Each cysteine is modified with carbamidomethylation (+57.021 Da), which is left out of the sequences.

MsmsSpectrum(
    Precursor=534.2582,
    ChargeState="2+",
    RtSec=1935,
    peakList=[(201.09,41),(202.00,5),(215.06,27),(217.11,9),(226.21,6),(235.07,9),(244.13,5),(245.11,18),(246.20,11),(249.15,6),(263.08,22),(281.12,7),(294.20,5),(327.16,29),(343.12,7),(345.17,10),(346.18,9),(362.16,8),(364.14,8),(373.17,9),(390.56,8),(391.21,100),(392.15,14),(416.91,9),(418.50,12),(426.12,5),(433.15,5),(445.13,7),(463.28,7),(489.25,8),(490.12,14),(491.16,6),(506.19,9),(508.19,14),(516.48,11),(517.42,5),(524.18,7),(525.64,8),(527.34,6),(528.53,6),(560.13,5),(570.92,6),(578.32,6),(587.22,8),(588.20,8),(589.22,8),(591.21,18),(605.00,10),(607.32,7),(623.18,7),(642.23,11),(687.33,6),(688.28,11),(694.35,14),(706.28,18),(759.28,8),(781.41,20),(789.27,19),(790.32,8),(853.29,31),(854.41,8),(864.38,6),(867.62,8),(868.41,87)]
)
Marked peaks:
| m/z | ion |
|---|---|
| 294.20 | y2 +M(ox)K |
| 391.21 | y3 +P |
| 490.12 | y4 +V |
| 591.21 | y5 +T |
| 706.28 | y6 +D |
| 853.29 | y7 +F |
| 215.06 | b2 +DV |
| 362.16 | b3 +F |
| 578.32 | b5 +DT |
| 373.17 | y3-H2O |
| 688.28 | y6-H2O |
| 560.13 | b5-H2O |
| 392.15 | y3 isotope |
| 491.16 | y4 isotope |
| 854.41 | y7 isotope |
Top hit: DVFDTVPM(ox)K, 99%
Molecular formula: C47H74N10O16S
Calculated monoisotopic mass: 1066.5005 Da
Bonds covered: 6 of 8
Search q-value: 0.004
Source protein: Fructose-1,6-bisphosphatase class 2 (glpX, Q03224)
Position in protein: 42-50
Precursor neutral mass: 1066.502 Da
Stretches of unproven order: D1-V2, M8-K9

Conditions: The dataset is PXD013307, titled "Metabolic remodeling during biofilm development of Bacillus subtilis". Derived from Bacillus subtilis subsp. subtilis NCIB 3610 = ATCC 6051 = DSM 10. Conditions of this sample: strain: NCIB 3610; material: pellicle biofilm cells; time: 32 h. For digestion, trypsin was used. Fragmentation used: HCD. Fragments were measured at unit resolution, so match them within 0.5 m/z.